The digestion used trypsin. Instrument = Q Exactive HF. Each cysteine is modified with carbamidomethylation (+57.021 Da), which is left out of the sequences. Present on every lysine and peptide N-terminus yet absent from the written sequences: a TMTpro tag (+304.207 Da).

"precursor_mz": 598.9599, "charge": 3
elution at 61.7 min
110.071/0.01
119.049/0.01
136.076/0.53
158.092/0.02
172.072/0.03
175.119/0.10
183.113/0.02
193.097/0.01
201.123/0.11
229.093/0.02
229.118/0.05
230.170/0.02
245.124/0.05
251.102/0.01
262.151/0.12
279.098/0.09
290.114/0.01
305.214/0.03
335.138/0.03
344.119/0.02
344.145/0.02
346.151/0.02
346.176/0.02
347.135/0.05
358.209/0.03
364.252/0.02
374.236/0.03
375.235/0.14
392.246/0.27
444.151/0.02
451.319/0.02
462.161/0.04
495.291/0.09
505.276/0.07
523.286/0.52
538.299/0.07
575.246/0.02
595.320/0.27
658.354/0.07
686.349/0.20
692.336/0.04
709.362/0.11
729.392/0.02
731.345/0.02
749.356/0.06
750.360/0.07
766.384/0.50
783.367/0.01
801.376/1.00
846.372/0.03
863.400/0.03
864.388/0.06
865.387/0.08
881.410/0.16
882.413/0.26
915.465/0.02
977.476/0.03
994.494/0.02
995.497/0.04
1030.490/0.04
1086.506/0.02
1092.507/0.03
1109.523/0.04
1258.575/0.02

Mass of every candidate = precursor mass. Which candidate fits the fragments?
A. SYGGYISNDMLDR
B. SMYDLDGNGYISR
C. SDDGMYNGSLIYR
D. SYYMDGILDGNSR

The answer is SMYDLDGNGYISR, option B. Totals of matched b and y ions: 2 for A, 15 for B, 2 for C and 3 for D.

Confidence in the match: confident
Annotated peaks:
ion	m/z
y1	175.119
y2	262.151
y3	375.235
y4	538.299
y5	595.320
y6	709.362
y7	766.384
y8	881.410
y9	994.494
y10	1109.523
b1	392.246
b2	523.286
b3	686.349
b4	801.376
b7	1086.506
y1-NH3	158.092
y2-NH3	245.124
y3-NH3	358.209
y6-NH3	692.336
y6-H2O^2	346.176
y7-NH3	749.356
y8-H2O	863.400
y8-NH3	864.388
y9-NH3	977.476
b2-H2O	505.276
b4-H2O	783.367
a1	364.252
a2	495.291
a3	658.354
int GN	172.072
int IS-H2O	183.113
int IS	201.123
int GNG	229.093
int DL	229.118
int YD-CO	251.102
int YD	279.098
int NGY	335.138
int DGNG	344.119
int DLD	344.145
immonium Y	136.076
tag ion	305.214